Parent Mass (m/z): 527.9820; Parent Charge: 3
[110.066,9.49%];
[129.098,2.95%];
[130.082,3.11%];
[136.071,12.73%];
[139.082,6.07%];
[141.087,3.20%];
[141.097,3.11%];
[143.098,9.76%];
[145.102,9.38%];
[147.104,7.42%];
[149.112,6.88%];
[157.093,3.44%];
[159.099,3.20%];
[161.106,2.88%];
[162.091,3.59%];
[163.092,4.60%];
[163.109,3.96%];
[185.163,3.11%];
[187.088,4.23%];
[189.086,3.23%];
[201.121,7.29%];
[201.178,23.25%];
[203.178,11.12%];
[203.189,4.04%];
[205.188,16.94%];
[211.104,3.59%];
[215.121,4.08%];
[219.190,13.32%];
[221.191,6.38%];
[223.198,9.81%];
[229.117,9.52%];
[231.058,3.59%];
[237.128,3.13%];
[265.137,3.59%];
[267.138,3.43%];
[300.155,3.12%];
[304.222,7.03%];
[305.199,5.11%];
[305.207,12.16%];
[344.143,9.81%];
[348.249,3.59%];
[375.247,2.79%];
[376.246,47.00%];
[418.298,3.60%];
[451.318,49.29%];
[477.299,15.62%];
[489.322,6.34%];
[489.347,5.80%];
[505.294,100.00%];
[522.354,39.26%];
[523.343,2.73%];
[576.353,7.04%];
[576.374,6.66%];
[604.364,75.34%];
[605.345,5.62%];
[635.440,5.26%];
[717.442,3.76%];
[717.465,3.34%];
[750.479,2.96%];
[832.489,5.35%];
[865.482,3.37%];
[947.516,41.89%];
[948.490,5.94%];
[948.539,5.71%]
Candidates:
1) (+304.21)-AEVIDDLAK(+304.21) (99%)
PTMs: an iTRAQ 8-plex tag on the N-terminus and an iTRAQ 8-plex tag on K9
Calculated mass: 1580.9235 Da
Share of listed intensity explained: 59%
Bonds covered: 8 of 8
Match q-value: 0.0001
Observed mass: 1580.924 Da
Order taken from the database: none
Peaks accounted for:
mz,ion
505.294,b2
604.364,b3
451.318,y1
376.246,b1
947.516,b6
522.354,y2
477.299,a2
344.143,int IDD
229.117,int EV
201.121,int EV-CO
576.374,a3
635.440,y3
717.442,b4
348.249,a1
865.482,y5
300.155,int DLA
750.479,y4

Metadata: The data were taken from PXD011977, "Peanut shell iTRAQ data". The sample originates from Arachis hypogaea. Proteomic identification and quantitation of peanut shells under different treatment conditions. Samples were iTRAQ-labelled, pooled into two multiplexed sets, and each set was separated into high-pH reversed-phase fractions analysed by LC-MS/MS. Recorded for this sample: run type: fraction series; material: shell; extract: high-pH reversed-phase peptide fraction; itraq channels: mixed treatment conditions. Proteins were proteolysed with trypsin. MS instrument: TripleTOF 5600.